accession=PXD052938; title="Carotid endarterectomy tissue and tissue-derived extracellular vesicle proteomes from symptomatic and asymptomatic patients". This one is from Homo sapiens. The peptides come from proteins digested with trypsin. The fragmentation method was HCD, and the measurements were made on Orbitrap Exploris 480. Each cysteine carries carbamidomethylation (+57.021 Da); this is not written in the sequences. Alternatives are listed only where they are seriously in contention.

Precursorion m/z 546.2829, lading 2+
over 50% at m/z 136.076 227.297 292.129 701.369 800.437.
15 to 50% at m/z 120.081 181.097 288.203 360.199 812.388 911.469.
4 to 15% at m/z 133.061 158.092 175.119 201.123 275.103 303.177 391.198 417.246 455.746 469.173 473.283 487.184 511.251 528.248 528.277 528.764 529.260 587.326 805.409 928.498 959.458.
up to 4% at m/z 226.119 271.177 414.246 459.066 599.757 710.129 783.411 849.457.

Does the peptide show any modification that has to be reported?
No reportable modification.

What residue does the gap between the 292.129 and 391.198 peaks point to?
A gap of 99.069 fits valine (V), residue mass 99.068.

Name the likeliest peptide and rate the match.
YQVNNLGQR
Estimated confidence: almost certain

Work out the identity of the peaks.
136.076,Y immonium
158.092,y1-NH3
175.119,y1
275.103,b2-NH3
292.129,b2
303.177,y2
360.199,y3
391.198,b3
473.283,y4
587.326,y5
701.369,y6
783.411,y7-NH3
800.437,y7
911.469,y8-NH3
928.498,y8

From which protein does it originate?
Integrin alpha-X (ITGAX, P20702), residues 955 to 963.

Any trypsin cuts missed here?
No missed cleavages.